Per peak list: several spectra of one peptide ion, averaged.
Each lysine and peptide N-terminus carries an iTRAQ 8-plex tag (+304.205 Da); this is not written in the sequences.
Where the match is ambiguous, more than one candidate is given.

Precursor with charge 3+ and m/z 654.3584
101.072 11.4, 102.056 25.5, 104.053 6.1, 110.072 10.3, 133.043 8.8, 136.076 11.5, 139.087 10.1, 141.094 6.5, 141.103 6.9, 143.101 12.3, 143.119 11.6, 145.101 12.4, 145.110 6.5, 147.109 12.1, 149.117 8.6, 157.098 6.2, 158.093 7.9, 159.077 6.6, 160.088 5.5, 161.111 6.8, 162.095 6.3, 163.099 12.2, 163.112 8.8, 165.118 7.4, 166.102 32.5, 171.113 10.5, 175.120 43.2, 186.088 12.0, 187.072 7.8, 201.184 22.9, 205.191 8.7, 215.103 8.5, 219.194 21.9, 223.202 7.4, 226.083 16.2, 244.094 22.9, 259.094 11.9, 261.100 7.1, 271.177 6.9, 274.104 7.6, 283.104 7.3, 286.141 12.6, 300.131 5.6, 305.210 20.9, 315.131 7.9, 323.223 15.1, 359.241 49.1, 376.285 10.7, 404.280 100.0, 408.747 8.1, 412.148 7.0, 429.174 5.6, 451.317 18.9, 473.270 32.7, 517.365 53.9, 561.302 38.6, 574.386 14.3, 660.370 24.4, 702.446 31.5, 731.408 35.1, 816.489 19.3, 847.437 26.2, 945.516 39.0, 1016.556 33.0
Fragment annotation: y1 at 175.120, y3 at 359.241, y5 at 561.302, y6 at 660.370, y7 at 731.408, b1 at 404.280, b2 at 517.365, b3 at 574.386, b4 at 702.446, b5 at 816.489, b6 at 945.516, b7 at 1016.556, y1-NH3 at 158.093, y2-NH3 at 271.177, a1 at 376.285, int. IG-CO at 143.119, int. DA-CO at 159.077, int. IG at 171.113, int. GQ at 186.088, int. DA at 187.072, int. VD at 215.103, int. NE-H2O at 226.083, int. NE at 244.094, int. SN(deam)A at 274.104, int. AVD at 286.141, int. GQN at 300.131, int. NEA at 315.131, int. GQNE at 429.174, immonium Q at 101.072, immonium E at 102.056, whole tag at 305.210
Shortlist:
* VIGQNEAVDAVSN(deam)AIR - secure, 99%
Mods: deamidation on N13
Calculated mass: 1960.0532 Da
Backbone bonds with an ion: 12 of 15
Protein's organism: Escherichia coli

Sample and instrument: The analysed material came from Escherichia coli. Peptide fragmentation: HCD.